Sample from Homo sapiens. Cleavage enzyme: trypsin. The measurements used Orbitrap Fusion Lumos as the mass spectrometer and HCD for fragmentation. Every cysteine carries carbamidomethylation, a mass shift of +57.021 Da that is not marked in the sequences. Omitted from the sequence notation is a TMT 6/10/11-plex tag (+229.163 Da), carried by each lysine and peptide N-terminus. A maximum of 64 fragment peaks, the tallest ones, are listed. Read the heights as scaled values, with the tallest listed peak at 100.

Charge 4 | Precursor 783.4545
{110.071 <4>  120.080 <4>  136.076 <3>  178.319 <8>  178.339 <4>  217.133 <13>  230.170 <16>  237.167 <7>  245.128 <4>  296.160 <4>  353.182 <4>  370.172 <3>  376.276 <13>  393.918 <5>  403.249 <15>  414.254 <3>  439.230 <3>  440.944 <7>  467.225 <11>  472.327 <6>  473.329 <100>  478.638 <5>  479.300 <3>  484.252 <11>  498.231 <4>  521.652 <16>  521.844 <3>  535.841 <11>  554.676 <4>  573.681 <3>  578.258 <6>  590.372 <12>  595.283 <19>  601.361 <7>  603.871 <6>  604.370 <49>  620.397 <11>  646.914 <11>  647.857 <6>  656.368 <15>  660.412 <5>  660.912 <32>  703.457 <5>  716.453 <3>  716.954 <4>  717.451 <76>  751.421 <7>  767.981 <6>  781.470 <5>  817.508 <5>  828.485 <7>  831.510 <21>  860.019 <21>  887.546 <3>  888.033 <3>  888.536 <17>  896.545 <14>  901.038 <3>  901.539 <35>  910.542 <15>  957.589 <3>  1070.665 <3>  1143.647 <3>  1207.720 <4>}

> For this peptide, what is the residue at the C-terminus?
K, lysine.

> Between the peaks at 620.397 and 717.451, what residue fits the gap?
gap=97.054; residue=proline (P); residue mass=97.053

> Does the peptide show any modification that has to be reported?
None.

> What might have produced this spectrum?
GQAGGKLHIIEVGTPPTGNQPFPK [very high]

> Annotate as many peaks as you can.
imm(H)	110.071
imm(F)	120.080
int(PF-CO)	217.133
whole tag	230.170
y2 2+	237.167
int(PF)	245.128
int(TPP)	296.160
int(GTPP)	353.182
int(PTGN)	370.172
y1	376.276
b8 3+	403.249
b9 3+	440.944
int(PPTGN)	467.225
y2	473.329
b10 3+	478.638
b6 2+	479.300
int(PTGNQ)	498.231
b11 3+	521.652
b7 2+	535.841
b12 3+	554.676
b13 3+	573.681
int(PPTGNQ)	595.283
b8 2+	604.370
y3	620.397
y10-NH3 2+	647.857
y10 2+	656.368
b9 2+	660.912
y4	717.451
y5-NH3	828.485
b12 2+	831.510
b13 2+	860.019
b14-H2O 2+	901.539
b14 2+	910.542
b6	957.589
b7	1070.665
b19 2+	1143.647

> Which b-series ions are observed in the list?
b6, b7, b8, b9, b10, b11, b12, b13, b14 and b19.

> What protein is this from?
Clathrin heavy chain 1 (CLTC, Q00610), residues 222 to 245.

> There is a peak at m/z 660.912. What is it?
The ion b9 2+ accounts for m/z 660.912: the first 9 residues (GQAGGKLHI), charge 2+.